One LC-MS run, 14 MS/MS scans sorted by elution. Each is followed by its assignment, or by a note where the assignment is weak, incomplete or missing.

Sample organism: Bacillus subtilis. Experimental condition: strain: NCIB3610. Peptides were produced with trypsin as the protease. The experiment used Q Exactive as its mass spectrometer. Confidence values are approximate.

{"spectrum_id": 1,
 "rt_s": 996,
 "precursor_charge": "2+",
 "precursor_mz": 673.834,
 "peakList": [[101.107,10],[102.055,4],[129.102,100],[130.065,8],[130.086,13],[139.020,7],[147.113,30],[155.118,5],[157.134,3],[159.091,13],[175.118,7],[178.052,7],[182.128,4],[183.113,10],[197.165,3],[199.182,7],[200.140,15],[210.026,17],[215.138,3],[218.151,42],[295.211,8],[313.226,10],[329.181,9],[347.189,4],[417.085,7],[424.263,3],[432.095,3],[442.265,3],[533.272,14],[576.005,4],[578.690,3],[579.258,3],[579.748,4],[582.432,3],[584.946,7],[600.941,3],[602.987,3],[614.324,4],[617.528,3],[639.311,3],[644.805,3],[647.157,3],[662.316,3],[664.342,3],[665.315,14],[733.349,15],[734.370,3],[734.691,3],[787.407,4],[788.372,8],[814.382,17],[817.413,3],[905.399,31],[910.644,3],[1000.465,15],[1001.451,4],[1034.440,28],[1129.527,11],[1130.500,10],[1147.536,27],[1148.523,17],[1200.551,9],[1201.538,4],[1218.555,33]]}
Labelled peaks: none
Assignment: unassigned

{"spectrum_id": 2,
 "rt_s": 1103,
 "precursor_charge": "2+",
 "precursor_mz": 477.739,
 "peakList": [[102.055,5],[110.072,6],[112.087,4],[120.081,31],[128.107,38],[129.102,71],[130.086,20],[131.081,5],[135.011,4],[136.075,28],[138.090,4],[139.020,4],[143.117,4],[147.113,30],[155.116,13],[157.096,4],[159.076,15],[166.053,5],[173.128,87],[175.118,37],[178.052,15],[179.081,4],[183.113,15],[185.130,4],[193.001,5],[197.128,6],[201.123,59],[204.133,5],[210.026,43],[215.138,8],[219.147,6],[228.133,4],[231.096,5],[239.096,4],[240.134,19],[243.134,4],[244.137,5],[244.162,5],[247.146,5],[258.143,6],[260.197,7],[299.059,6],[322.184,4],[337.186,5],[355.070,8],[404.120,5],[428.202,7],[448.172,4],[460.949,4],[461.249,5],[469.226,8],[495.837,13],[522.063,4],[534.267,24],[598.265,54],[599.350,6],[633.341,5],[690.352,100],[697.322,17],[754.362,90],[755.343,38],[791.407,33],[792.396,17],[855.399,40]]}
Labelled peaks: none
Assignment: no confident match

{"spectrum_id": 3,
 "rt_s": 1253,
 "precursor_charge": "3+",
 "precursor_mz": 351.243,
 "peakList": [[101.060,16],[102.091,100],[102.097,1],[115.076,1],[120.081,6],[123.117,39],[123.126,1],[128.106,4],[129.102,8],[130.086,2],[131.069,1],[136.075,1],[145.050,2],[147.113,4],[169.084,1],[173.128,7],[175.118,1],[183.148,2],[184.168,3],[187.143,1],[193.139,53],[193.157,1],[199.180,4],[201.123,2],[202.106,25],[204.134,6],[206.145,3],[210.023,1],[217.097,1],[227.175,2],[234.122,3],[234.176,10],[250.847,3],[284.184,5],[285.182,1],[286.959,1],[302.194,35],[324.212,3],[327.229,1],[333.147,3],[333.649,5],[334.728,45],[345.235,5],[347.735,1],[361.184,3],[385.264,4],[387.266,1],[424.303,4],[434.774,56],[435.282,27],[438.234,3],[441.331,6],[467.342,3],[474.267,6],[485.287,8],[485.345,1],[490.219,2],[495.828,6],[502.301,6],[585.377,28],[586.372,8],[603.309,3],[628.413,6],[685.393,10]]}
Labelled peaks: none
Assignment: not identified

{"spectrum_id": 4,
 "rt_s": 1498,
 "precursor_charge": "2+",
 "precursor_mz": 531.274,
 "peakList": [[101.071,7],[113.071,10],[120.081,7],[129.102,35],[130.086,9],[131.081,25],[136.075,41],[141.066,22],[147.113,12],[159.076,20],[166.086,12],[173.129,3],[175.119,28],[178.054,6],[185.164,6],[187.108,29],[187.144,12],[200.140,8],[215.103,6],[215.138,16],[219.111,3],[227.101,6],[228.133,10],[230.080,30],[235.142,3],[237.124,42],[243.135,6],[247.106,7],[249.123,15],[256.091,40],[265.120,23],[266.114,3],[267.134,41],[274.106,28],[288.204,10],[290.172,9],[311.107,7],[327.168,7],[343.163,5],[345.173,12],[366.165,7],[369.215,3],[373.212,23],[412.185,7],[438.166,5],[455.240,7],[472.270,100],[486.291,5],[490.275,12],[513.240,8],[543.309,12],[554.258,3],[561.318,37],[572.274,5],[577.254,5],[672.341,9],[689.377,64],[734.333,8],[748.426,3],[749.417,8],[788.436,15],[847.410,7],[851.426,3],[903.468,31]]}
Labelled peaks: none
Assignment: no confident match

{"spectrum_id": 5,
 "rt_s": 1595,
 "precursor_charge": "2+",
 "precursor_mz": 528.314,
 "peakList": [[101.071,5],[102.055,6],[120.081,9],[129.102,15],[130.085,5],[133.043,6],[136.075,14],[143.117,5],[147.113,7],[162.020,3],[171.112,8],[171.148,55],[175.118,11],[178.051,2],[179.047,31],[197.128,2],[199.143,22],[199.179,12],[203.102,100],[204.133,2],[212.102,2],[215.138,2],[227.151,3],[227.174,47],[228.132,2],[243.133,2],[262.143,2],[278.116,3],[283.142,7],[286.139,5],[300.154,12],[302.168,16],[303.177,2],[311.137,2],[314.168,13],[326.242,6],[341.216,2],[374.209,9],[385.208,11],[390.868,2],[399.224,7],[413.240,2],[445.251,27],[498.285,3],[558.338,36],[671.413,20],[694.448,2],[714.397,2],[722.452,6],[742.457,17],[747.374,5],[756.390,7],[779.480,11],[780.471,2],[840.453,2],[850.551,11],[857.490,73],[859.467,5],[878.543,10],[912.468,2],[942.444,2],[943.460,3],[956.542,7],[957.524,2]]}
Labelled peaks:
  175.12 y1
  671.41 y6
  742.46 y7
  857.49 y8
  956.54 y9
  199.14 b2
  314.17 b3
  385.21 b4
  840.45 y8-NH3
  171.15 a2
  286.14 int. VDA
  399.22 int. DAVI
Assignment: VVDAVINGIR
Estimated probability: 0.40

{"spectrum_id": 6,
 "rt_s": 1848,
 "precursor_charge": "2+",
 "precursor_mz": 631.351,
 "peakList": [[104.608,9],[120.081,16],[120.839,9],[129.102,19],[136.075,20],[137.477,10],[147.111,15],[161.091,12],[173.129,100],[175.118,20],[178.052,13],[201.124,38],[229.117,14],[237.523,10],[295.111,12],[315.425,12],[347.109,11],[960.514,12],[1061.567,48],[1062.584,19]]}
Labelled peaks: none
Assignment: none found

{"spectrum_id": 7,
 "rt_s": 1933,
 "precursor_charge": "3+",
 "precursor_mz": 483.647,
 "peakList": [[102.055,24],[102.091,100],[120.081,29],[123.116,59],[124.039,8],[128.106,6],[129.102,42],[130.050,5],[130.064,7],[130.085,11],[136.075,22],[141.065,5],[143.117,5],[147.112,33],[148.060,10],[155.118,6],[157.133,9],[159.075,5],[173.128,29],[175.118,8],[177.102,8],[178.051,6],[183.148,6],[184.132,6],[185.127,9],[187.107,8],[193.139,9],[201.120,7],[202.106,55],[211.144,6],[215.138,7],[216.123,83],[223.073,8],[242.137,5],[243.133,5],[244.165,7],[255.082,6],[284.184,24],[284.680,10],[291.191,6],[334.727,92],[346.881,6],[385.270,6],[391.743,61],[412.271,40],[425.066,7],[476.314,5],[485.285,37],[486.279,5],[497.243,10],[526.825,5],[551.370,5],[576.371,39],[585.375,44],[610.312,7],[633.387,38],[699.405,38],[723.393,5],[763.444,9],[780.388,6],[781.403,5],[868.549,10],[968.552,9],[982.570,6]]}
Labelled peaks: none
Assignment: no confident match

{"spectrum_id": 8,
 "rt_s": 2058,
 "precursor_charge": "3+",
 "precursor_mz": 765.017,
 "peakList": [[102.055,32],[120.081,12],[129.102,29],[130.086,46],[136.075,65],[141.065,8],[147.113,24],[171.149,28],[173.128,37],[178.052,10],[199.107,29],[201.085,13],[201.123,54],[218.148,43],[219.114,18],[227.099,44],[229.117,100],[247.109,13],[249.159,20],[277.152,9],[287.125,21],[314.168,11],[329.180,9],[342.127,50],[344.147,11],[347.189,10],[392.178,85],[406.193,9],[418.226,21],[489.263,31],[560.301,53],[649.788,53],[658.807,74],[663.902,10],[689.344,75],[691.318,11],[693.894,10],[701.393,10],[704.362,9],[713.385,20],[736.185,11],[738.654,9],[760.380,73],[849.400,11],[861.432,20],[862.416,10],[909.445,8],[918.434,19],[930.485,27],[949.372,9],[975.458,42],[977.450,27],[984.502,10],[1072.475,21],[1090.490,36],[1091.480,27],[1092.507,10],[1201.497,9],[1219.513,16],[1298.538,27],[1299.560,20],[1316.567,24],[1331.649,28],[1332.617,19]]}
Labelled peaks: none
Assignment: unidentified

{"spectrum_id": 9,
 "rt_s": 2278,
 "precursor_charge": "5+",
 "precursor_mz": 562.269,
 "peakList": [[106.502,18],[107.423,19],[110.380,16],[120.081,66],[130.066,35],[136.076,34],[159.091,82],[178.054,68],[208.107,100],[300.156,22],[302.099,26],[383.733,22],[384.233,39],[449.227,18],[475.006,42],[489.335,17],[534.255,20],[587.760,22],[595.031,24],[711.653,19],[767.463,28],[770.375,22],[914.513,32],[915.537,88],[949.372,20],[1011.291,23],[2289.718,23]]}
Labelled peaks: none
Assignment: unassigned

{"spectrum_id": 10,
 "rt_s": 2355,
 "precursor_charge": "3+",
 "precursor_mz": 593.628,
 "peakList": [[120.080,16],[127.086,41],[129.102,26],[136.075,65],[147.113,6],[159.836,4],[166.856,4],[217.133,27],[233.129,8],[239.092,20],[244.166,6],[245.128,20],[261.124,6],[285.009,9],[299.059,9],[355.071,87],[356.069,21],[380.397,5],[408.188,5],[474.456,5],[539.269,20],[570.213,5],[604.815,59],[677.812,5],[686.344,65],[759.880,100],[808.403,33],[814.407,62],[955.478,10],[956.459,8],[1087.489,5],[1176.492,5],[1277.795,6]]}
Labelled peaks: none
Assignment: not identified

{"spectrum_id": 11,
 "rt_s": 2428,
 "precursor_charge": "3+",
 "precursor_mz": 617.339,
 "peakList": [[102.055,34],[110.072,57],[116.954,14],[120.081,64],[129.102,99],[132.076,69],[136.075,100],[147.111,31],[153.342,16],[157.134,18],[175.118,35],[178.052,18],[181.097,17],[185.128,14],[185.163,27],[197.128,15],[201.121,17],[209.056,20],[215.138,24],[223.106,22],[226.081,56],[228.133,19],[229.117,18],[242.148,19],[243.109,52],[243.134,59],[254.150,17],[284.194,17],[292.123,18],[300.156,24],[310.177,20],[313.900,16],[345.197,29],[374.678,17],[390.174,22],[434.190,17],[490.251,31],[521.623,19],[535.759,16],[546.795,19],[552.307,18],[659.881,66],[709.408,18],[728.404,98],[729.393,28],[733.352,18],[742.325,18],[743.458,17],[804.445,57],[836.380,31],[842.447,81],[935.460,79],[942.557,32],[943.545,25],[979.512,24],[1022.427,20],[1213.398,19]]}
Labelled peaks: none
Assignment: no peptide assigned

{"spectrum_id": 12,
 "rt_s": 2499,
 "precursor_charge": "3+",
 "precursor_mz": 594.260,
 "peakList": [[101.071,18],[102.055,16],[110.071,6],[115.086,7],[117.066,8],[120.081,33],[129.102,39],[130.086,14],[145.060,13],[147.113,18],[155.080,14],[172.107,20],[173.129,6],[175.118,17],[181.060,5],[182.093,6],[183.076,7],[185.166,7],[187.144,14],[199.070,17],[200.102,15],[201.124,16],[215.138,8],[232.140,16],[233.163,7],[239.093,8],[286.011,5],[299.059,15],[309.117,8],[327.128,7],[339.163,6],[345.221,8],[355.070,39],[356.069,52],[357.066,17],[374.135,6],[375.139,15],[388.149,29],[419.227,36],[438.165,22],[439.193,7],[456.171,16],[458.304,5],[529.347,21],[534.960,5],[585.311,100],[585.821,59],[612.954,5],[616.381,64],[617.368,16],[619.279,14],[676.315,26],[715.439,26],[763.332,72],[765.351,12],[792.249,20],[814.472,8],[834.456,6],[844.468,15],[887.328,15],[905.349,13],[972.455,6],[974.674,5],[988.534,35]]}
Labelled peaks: none
Assignment: unknown

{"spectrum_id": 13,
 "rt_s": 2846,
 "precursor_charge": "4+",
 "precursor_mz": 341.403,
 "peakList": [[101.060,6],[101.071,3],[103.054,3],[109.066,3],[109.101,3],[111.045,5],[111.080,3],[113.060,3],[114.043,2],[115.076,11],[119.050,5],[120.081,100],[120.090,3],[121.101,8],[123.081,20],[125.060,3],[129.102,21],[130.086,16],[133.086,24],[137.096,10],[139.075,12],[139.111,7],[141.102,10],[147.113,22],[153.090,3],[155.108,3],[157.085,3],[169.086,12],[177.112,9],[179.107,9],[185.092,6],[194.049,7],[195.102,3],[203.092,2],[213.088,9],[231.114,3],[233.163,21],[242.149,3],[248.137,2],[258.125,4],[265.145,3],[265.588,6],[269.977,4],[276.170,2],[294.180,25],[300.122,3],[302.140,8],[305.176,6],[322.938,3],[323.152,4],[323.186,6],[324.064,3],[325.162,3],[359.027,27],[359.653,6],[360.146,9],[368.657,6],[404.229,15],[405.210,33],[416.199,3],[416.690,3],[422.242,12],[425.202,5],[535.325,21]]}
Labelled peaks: none
Assignment: not identified

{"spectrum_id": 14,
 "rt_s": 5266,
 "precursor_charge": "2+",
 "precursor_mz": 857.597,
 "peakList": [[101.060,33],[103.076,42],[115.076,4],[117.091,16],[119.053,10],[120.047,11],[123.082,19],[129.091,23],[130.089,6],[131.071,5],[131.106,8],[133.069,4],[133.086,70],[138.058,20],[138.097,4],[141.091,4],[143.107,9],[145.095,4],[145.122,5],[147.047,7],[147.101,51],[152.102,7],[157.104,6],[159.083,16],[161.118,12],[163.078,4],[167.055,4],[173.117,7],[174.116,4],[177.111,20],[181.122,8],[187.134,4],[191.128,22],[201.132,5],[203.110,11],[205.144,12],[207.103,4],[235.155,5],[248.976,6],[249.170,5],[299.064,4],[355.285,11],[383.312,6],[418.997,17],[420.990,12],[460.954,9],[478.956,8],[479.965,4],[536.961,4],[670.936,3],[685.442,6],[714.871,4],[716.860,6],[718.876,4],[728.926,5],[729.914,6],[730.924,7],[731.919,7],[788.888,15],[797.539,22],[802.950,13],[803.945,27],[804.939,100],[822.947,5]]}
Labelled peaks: none
Assignment: not identified